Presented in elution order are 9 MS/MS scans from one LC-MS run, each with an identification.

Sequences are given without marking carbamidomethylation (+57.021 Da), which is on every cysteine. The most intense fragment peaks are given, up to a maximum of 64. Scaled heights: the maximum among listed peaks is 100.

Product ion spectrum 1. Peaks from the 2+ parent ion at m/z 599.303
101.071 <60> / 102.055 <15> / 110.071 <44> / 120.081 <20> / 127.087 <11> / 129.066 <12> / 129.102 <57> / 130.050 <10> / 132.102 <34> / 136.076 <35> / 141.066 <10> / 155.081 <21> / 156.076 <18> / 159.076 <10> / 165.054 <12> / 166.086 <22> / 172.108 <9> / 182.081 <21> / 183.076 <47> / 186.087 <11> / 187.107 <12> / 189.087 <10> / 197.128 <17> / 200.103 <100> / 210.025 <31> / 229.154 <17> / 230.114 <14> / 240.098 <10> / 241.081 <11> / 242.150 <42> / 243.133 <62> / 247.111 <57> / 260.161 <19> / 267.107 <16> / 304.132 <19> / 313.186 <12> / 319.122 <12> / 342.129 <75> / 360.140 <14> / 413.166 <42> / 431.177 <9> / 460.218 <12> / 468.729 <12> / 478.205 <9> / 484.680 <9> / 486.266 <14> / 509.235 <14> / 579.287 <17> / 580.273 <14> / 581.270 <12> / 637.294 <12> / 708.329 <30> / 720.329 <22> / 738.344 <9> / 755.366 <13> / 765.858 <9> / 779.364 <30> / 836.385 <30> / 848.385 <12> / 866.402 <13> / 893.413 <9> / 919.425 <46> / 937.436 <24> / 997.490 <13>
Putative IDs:
#1 AQLEHEAGTQL as its M+1 isotope (prob. 0.99)
Monoisotopic mass: 1195.5833 Da | Matched intensity: 48%
Annotated peaks: y1 132.10 | y2 260.16 | y7 755.37 | y9 997.49 | b2 200.10 | b3 313.19 | b5 579.29 | b6 708.33 | b7 779.36 | b8 836.39 | b9 937.44 | y2-H2O 242.15 | y2-NH3 243.13 | y7-NH3 738.34 | y8-H2O 866.40 | b2-NH3 183.08 | b9-H2O 919.43 | b9-H2O++ 460.22 | a2 172.11 | int AGT 230.11 | int LEHE 509.24 | imm Q 101.07 | imm E 102.06 | imm H 110.07

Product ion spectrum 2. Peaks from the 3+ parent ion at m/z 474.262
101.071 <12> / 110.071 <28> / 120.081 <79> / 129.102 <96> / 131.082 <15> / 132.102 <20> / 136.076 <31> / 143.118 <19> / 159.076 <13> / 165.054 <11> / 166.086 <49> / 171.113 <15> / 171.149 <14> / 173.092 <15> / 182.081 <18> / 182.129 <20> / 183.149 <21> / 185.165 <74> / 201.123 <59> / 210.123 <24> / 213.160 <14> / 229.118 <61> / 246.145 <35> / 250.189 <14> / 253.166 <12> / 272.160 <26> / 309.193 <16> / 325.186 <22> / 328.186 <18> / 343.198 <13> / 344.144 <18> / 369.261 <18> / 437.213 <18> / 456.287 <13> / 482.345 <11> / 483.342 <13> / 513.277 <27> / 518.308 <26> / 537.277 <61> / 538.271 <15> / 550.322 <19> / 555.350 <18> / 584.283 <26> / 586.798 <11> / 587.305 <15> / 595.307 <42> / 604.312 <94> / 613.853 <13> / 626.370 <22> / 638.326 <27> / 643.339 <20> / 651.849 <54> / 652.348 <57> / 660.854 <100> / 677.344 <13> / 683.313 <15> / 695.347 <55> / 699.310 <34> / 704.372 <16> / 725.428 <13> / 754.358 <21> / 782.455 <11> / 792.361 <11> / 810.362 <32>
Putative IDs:
#1 VIRIQDGTGRSAF as its M+1 isotope (prob. 0.99)
Monoisotopic mass: 1418.7630 Da | Matched intensity: 47%
Annotated peaks: y1 166.09 | y5 537.28 | y6 638.33 | y7 695.35 | y11++ 604.31 | y12++ 660.85 | b2 213.16 | b3 369.26 | b4 482.35 | b6 725.43 | b7 782.46 | y7-H2O 677.34 | y8-H2O 792.36 | y11-H2O++ 595.31 | y12-H2O++ 651.85 | y12-NH3++ 652.35 | a2 185.17 | int GT-CO 131.08 | int GT 159.08 | int RIQD 513.28 | imm Q 101.07 | imm F 120.08

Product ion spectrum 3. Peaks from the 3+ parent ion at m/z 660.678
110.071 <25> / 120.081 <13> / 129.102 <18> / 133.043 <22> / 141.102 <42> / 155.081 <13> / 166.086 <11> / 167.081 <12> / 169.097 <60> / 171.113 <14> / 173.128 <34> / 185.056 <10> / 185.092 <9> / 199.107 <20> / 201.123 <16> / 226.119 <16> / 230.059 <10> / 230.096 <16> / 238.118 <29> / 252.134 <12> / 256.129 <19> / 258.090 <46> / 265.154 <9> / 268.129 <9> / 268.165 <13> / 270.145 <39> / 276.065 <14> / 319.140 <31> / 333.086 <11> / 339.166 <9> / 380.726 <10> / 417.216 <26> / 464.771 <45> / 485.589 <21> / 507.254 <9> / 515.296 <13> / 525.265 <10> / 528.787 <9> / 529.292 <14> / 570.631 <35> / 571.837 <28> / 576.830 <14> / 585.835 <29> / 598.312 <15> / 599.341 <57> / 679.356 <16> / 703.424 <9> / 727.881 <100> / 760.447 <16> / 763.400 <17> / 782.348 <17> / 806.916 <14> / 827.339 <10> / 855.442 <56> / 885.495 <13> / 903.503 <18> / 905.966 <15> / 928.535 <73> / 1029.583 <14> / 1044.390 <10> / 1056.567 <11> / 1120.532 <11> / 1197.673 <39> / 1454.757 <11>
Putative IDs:
#1 APTPSAPCPATPAGPKGRVF as its M+1 isotope (prob. 0.99)
Monoisotopic mass: 1978.0095 Da | Matched intensity: 70%
Annotated peaks: y1 166.09 | y2 265.15 | y6 703.42 | y7 760.45 | y7++ 380.73 | y9 928.54 | y9++ 464.77 | y10 1029.58 | y10++ 515.30 | y12 1197.67 | y12++ 599.34 | y13++ 679.36 | y14 1454.76 | y14++ 727.88 | y15++ 763.40 | y16++ 806.92 | y17++ 855.44 | y17+++ 570.63 | y18++ 905.97 | b2 169.10 | b3 270.15 | b6 525.27 | b8 782.35 | b3-H2O 252.13 | b6-H2O 507.25 | a2 141.10 | int GP 155.08 | int PS-H2O 167.08 | int PT-CO 171.11 | int PS 185.09 | int PT 199.11 | int PAG 226.12 | int PC-CO 230.10 | int PSA-H2O 238.12 | int PSA 256.13 | int PC 258.09 | imm F 120.08 | imm C(cam) 133.04

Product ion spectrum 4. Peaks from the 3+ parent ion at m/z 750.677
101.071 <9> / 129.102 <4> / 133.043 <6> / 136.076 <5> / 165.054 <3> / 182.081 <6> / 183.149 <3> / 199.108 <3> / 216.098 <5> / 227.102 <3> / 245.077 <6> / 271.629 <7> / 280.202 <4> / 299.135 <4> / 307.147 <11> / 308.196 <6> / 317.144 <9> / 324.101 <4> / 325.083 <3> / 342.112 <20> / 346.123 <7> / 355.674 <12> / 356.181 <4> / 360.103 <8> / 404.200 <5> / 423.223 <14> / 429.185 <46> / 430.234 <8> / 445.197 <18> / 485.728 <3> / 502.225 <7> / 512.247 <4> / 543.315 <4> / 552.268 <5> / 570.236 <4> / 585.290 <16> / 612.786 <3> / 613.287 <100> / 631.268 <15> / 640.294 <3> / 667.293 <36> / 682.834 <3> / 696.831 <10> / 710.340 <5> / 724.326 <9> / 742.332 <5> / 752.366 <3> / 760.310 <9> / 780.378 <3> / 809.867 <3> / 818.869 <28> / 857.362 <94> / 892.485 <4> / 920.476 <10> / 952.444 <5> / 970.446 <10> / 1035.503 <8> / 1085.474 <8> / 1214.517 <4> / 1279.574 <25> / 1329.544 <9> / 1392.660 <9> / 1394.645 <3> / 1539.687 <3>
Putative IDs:
#1 RCQPAPPIDEDLPEERPDD as its M+1 isotope (prob. 0.99)
Monoisotopic mass: 2248.0066 Da | Matched intensity: 84%
Annotated peaks: y3 346.12 | y4 502.23 | y5 631.27 | y6 760.31 | y7 857.36 | y7++ 429.19 | y8 970.45 | y8++ 485.73 | y9 1085.47 | y10 1214.52 | y11 1329.54 | y13 1539.69 | y14++ 818.87 | b3 445.20 | b4++ 271.63 | b5 613.29 | b5++ 307.15 | b6 710.34 | b6++ 355.67 | b7++ 404.20 | b8 920.48 | b9 1035.50 | b11 1279.57 | b11++ 640.29 | b12 1392.66 | b12++ 696.83 | b16++ 952.44 | a5 585.29 | a8 892.49 | int PE-CO 199.11 | int PE 227.10 | int DE 245.08 | int PPI 308.20 | int DED 360.10 | int PPID 423.22 | int PEER 512.25 | int PPIDE 552.27 | int PPIDED 667.29 | int PEERPD 724.33 | imm Q 101.07 | imm C(cam) 133.04

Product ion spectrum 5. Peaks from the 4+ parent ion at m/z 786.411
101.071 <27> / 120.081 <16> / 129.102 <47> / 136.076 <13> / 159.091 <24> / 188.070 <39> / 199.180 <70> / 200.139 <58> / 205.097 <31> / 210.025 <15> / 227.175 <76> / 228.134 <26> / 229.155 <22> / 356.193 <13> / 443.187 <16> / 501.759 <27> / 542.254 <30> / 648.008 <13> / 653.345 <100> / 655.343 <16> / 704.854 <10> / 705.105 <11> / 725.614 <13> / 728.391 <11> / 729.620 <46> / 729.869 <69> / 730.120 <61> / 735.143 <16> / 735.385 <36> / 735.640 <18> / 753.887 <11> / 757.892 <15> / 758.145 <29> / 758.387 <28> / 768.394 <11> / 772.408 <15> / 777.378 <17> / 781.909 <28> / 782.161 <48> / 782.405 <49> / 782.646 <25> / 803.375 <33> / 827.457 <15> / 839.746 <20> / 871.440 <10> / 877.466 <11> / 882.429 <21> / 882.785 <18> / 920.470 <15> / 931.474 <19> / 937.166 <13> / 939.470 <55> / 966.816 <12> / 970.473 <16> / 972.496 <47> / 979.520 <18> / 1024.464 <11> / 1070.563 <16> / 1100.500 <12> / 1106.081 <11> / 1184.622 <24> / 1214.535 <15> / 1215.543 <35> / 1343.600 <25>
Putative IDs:
#1 LLVGNKSDLEDKRQVSVEEAKNRAEQW as its M+1 isotope (prob. 0.90)
Monoisotopic mass: 3140.6214 Da | Matched intensity: 60%
Annotated peaks: y1 205.10 | y6 803.38 | y7 931.47 | y8++ 501.76 | y16++ 979.52 | y16+++ 653.35 | y19+++ 772.41 | y21+++ 839.75 | y23+++ 920.47 | y24+++ 939.47 | y24++++ 704.85 | y25+++ 972.50 | y25++++ 729.62 | y26++++ 757.89 | b2 227.18 | b8 827.46 | b11 1184.62 | b19++ 1070.56 | b20++ 1106.08 | b25+++ 937.17 | a2 199.18 | prec-NH3++++ 781.91 | imm Q 101.07 | imm W 159.09 | y24++++ isotope 705.11 | y25++++ isotope 729.87 | y25++++ 2nd isotope 730.12 | y26++++ isotope 758.15 | prec-NH3++++ isotope 782.16 | prec-NH3++++ 2nd isotope 782.41

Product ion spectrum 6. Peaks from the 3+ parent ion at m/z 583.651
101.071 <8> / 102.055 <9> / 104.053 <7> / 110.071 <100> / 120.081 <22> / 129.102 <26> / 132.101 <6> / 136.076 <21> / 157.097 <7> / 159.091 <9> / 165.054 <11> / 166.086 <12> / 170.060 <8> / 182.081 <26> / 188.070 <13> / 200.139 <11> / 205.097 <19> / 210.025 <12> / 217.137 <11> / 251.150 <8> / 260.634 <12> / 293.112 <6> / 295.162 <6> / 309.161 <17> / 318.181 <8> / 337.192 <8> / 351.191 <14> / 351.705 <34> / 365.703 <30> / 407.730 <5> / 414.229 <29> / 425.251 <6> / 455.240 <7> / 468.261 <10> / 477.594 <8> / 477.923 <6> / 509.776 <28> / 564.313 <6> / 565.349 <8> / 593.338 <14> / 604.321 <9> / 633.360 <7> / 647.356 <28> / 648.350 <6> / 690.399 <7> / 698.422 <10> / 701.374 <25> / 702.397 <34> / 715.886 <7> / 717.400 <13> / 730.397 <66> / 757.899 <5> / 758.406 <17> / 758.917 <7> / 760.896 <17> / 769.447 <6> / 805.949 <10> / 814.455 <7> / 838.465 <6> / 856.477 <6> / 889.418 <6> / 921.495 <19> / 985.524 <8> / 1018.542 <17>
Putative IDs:
#1 HPREPLPPIQQHIW as its M+1 isotope (prob. 0.99)
Monoisotopic mass: 1746.9318 Da | Matched intensity: 52%
Annotated peaks: y1 205.10 | y2 318.18 | y3 455.24 | y7 921.50 | y8 1018.54 | y8++ 509.78 | y13++ 805.95 | b4++ 260.63 | b5++ 309.16 | b6 730.40 | b6++ 365.70 | b7++ 414.23 | b11++ 647.36 | b12++ 715.89 | int HI 251.15 | int PPIQQ 564.31 | int PREPL 593.34 | int PIQQH 604.32 | int PPIQQH 701.37 | int PIQQHI 717.40 | imm Q 101.07 | imm E 102.06 | imm H 110.07 | imm W 159.09

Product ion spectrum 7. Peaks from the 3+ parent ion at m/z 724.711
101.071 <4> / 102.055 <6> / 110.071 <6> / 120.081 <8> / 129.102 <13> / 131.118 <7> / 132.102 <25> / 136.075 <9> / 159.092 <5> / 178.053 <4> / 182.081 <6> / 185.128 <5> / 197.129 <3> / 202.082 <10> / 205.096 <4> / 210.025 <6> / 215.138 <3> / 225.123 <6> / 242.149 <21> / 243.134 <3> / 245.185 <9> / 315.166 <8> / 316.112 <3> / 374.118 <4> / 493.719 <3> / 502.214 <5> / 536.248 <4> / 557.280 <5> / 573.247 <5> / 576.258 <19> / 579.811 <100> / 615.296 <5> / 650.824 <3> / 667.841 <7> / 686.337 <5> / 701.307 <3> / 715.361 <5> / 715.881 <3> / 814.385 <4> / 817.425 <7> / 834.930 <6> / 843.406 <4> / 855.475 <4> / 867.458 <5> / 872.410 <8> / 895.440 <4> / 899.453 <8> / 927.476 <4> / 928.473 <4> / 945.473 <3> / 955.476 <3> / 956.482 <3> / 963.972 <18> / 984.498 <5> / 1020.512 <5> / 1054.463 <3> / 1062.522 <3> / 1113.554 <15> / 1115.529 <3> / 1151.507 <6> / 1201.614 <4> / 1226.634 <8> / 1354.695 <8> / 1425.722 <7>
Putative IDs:
#1 LQVTRQEEELQAKDEELL as its M+1 isotope (prob. 0.99)
Monoisotopic mass: 2170.1117 Da | Matched intensity: 39%
Annotated peaks: y1 132.10 | y2 245.19 | y7 817.43 | b2 242.15 | b7 855.48 | b8 984.50 | b9 1113.55 | b9++ 557.28 | b10 1226.63 | b11 1354.70 | b12 1425.72 | b14++ 834.93 | b15++ 899.45 | b16++ 963.97 | b17++ 1020.51 | y8-H2O 927.48 | y16-H2O++ 956.48 | b2-NH3 225.12 | int AKD 315.17 | int DEE 374.12 | int KDEE 502.21 | imm Q 101.07 | imm E 102.06 | y8-H2O isotope 928.47

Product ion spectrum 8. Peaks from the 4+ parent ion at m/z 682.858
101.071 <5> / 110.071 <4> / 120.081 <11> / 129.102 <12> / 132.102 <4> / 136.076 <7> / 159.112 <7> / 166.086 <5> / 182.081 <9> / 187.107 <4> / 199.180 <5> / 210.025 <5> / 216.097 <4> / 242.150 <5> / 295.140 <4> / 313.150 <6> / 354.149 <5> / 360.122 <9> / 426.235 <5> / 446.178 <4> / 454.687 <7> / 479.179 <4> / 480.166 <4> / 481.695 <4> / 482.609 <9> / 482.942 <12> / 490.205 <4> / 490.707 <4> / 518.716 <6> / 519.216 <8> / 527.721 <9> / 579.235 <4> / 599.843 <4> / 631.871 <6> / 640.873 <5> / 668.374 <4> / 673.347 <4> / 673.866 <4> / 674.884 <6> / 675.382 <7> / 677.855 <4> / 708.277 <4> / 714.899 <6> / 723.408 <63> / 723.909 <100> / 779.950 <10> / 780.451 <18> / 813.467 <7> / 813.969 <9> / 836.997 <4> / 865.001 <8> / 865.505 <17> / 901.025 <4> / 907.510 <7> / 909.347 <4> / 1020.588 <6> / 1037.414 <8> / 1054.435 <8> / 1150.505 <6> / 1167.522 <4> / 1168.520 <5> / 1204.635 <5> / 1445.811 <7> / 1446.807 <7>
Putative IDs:
#1 QACHVEGGSAGLIPSQLLEEKRKAF as its M+3 isotope (prob. 0.90)
Monoisotopic mass: 2724.4017 Da | Matched intensity: 76%
Annotated peaks: y1 166.09 | y8 1020.59 | y11++ 674.88 | y12 1445.81 | y12++ 723.41 | y12+++ 482.61 | y13++ 779.95 | y15++ 865.00 | b11 1054.44 | b11++ 527.72 | b12 1167.52 | y12-NH3++ 714.90 | b4-H2O 479.18 | b4-NH3 480.17 | b5-NH3 579.24 | b6-NH3 708.28 | b6-H2O++ 354.15 | b9-NH3 909.35 | b9-H2O++ 454.69 | b10-H2O++ 490.21 | b11-NH3 1037.41 | b11-H2O++ 518.72 | b12-NH3 1150.51 | a1 101.07 | prec-NH3++++ 677.86 | int SQ 216.10 | int QL 242.15 | int PSQ-H2O 295.14 | int PSQ 313.15 | int IPSQ 426.24 | imm H 110.07 | imm F 120.08 | y12+++ isotope 482.94 | b10-H2O++ isotope 490.71 | b11-H2O++ isotope 519.22 | y11++ isotope 675.38 | y12++ isotope 723.91 | y13++ isotope 780.45 | y15++ isotope 865.51 | b12 isotope 1168.52 | y12 isotope 1446.81

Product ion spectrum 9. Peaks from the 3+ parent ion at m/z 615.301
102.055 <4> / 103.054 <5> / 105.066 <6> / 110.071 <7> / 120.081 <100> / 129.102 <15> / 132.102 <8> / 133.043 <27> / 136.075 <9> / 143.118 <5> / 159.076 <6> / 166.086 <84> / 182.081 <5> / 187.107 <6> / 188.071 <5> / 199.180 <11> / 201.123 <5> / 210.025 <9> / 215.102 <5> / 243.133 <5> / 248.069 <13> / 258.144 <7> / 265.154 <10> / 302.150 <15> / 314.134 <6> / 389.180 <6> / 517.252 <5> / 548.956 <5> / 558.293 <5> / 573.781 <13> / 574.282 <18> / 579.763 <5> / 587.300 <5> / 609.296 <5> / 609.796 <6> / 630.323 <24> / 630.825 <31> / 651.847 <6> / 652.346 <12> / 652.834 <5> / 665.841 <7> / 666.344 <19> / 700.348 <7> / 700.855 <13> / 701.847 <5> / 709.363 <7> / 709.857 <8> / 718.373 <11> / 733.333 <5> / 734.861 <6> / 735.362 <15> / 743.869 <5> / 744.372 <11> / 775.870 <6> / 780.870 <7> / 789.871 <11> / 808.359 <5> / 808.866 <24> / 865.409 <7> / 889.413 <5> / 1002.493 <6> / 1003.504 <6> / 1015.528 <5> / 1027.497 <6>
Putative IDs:
#1 SCIRKEDISGIASCVF as its M+2 isotope (prob. 0.99)
Monoisotopic mass: 1840.8812 Da | Matched intensity: 56%
Annotated peaks: y1 166.09 | y2 265.15 | b2 248.07 | b4 517.25 | b7 889.41 | b8 1002.49 | b10++ 573.78 | b11++ 630.32 | b12++ 665.84 | b13++ 709.36 | b13-H2O++ 700.35 | int AS 159.08 | int IS 201.12 | int KE 258.14 | imm E 102.06 | imm F 120.08 | imm C(cam) 133.04 | b10++ isotope 574.28 | b11++ isotope 630.83 | b12++ isotope 666.34 | b13-H2O++ isotope 700.86 | b8 isotope 1003.50

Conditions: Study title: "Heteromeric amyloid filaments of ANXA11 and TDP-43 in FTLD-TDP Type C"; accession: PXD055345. The analysed material came from Homo sapiens. Recorded for this sample: material: prefrontal cortex, sarkosyl-insoluble filament extract; clinical group: FTLD-TDP type C; extract: sarkosyl-insoluble, chymotrypsin digest; fraction: 1. Peptides were generated by digestion with chymotrypsin. Acquisition: HCD on Q Exactive Plus.